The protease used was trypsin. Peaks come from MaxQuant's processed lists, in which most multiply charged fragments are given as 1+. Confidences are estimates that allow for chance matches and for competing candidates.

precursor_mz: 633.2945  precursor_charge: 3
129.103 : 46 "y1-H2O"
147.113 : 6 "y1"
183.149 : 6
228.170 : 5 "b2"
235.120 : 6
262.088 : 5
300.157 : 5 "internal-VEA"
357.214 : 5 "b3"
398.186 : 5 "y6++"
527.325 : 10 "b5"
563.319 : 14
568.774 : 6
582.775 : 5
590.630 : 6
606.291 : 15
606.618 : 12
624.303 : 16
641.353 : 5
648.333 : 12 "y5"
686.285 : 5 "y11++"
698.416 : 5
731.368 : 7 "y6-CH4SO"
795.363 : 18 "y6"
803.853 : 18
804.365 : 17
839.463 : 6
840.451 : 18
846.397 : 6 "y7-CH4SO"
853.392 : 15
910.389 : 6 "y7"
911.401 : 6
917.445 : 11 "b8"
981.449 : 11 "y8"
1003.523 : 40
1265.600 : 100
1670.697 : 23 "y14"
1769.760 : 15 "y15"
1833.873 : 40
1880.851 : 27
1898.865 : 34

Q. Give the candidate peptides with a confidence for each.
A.
1. KVEAVM[Oxidation]ENADM[Oxidation]SEREK (99%)